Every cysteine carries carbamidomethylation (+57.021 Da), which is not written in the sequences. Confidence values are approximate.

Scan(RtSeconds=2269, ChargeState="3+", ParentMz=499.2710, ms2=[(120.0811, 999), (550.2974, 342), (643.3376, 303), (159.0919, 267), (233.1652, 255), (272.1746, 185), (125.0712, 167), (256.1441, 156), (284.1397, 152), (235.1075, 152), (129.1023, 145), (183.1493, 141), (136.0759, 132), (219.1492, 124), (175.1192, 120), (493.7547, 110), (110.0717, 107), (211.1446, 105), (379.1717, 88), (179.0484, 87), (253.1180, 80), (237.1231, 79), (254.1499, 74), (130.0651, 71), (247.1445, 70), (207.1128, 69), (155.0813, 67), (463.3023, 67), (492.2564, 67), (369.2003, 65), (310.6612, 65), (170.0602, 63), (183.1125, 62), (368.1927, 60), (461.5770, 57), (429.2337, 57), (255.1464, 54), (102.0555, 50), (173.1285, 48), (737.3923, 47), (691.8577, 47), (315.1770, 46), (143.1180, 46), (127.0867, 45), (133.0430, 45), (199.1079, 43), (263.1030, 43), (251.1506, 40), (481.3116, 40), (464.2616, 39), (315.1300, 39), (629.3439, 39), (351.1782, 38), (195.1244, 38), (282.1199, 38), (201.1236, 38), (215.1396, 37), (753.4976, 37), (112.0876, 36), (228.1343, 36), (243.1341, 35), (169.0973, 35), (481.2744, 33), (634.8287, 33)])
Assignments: 175.1192 y1+ +R, 272.1746 y2+ +P, 629.3439 y5+ +SNR, 315.1770 y5++, 429.2337 y7++ +VE, 493.7547 y8++ +E, 550.2974 y9++ +L, 643.3376 y10++ +W, 691.8577 y11++ +P, 461.5770 y11+++, 211.1446 b2+ +LP, 255.1464 y2-NH3+, 634.8287 y10-NH3++, 183.1493 a2+, 102.0555 imm E, 112.0876 imm R-NH3, 159.0919 imm W
Ranking:
1. LPWLEVESNRPR	confident
Modifications: none
Molecular formula: C67H106N20O19
Calculated monoisotopic mass: 1494.7943 Da
Bond coverage: 8 of 11
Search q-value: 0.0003
Neutral mass: 1494.791 Da
Residues the ladder does not order: V6-E7, S8-R10

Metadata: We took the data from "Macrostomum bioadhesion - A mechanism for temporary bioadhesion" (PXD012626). The sample was taken from Macrostomum lignano. Experimental condition: strain: DV1. Peptides were produced with trypsin as the protease. The instrument was Q Exactive, and the fragmentation method was HCD.